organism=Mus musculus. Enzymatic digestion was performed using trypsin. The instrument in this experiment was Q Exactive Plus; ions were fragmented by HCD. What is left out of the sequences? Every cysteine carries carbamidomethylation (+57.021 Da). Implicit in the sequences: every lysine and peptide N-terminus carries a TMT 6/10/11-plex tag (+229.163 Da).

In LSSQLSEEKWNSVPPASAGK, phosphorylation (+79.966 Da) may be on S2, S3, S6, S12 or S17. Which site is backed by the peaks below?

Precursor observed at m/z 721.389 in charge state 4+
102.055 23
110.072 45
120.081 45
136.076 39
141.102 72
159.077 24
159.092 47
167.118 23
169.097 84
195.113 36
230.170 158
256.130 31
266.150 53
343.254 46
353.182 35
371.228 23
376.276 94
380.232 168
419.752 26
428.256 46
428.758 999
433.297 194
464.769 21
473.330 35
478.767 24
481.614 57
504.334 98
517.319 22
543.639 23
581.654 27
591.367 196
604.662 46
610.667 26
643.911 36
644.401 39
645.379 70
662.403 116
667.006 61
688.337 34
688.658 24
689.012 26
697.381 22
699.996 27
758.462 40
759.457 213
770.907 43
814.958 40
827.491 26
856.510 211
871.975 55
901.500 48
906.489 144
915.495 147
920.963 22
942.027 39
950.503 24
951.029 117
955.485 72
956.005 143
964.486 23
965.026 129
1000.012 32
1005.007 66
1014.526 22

Modified at S6: LSSQLS(+79.97)EEKWNSVPPASAGK. Placement on S6 fits b3 at 517.319 and b5 at 758.462; placement on S3 does not. Evidence: b3 at 517.319 and b5 at 758.462. Fits S6. Does not fit S2. Evidence: b9^2 at 770.907 and b11^2 at 920.963. Fits S6. Does not fit S12.

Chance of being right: 0.99
What each peak is: 376.276 [y1], 433.297 [y2], 504.334 [y3], 591.367 [y4], 662.403 [y5], 759.457 [y6], 380.232 [y6^2], 856.510 [y7], 428.758 [y7^2], 343.254 [b1], 517.319 [b3], 645.379 [b4], 758.462 [b5], 770.907 [b9^2], 920.963 [b11^2], 964.486 [b12^2], 371.228 [y6-H2O^2], 419.752 [y7-H2O^2], 814.958 [b10-H3PO4^2], 871.975 [b11-H3PO4^2], 915.495 [b12-H3PO4^2], 955.485 [b12-H2O^2], 965.026 [b13-H3PO4^2], 1005.007 [b13-H2O^2], 141.102 [int(PA-CO)], 159.077 [int(AS)], 167.118 [int(PP-CO)], 169.097 [int(PA)], 195.113 [int(PP)], 256.130 [int(PAS)], 266.150 [int(PPA)], 353.182 [int(PPAS)], 102.055 [immonium E], 159.092 [immonium W], 230.170 [whole tag]